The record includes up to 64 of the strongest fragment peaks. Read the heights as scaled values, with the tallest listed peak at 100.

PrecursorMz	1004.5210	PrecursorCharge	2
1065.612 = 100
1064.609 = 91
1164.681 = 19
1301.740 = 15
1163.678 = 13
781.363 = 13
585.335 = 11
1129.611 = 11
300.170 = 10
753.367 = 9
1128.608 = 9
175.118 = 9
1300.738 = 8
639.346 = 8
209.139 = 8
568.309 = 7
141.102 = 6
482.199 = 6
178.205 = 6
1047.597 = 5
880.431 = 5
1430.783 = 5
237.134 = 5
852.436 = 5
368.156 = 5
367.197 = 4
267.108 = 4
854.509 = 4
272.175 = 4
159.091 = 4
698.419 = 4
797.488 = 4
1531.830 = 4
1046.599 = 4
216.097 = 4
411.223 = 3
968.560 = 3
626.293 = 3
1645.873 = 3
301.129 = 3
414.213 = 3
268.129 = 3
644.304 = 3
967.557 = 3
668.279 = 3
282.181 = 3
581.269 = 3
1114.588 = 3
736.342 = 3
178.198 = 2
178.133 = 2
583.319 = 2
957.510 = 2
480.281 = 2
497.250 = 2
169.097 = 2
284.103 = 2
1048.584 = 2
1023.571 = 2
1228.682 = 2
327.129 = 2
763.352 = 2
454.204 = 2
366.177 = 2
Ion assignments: {"175.118": "y1", "585.335": "y5", "698.419": "y6", "797.488": "y7", "1128.608": "y10", "300.170": "b2", "414.213": "b3", "644.304": "b5", "781.363": "b6", "880.431": "b7", "568.309": "y5-NH3", "967.557": "y9-CH4SO", "1064.609": "y10-CH4SO", "1163.678": "y11-CH4SO", "1300.738": "y12-CH4SO", "497.250": "b4-H2O", "626.293": "b5-H2O", "763.352": "b6-H2O", "272.175": "a2", "753.367": "a6", "852.436": "a7", "159.091": "imm(W)", "968.560": "y9-CH4SO isotope", "1065.612": "y10-CH4SO isotope", "1129.611": "y10 isotope"}
Candidate peptides:
1. LWNTEHVPSM[Oxidation]VLPALER (very high)
Mods: oxidation on M10; Precursor mass error: +1.3 ppm; Share of listed intensity explained: 67%; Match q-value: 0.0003; From protein: Aldo-keto reductase family 1 member D1 (Akr1d1, Q8VCX1); Position in protein: 87-103; Organism: Mus musculus; Observed mass: 2007.027 Da; Residues whose order the peaks leave open: L1-W2, T4-E5, P8-M10, P13-E16

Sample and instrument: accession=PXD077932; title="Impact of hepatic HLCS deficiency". The sample was taken from Mus musculus. Sample conditions: run type: fraction series; material: liver; genotype: Hlcs floxed; time: 24 h fasted; tmt mix: eGFP-injected control and iCre-injected Hlcs liver knockout; fraction: 13. Cleaved with trypsin. Run on Orbitrap Fusion Lumos, fragmented with HCD.